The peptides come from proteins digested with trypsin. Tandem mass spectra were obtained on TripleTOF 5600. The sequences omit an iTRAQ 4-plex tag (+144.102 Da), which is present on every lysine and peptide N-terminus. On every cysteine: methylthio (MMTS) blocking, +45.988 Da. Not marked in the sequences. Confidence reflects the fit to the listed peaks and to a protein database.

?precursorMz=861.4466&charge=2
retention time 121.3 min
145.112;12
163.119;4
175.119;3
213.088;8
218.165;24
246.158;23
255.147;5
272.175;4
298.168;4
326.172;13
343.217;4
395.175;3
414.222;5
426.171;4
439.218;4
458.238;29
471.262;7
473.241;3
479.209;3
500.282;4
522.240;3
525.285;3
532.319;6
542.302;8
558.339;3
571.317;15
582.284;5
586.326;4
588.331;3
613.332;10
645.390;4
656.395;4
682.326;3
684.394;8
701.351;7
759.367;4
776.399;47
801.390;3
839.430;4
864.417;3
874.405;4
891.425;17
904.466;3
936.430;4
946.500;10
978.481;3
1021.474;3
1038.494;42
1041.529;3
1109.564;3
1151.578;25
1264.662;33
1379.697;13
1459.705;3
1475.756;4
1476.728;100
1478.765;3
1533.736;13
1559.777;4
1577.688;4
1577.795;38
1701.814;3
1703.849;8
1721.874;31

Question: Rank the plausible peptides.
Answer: TPDLLFDYAAGAAPR
Confidence: high, 99%

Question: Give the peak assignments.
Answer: y1 175.119 | y2 272.175 | y5 471.262 | y6 542.302 | y7 613.332 | y8 776.399 | y9 891.425 | y10 1038.494 | y11 1151.578 | y12 1264.662 | y14 1476.728 | b1 246.158 | b3 458.238 | b4 571.317 | b5 684.394 | b7 946.500 | b8 1109.564 | b12 1379.697 | y2-NH3 255.147 | y6-NH3 525.285 | y8-NH3 759.367 | y9-NH3 874.405 | y10-NH3 1021.474 | y14-NH3 1459.705 | a1 218.165 | internal PDL 326.172 | internal PDLLFD 701.351

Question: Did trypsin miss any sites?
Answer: No.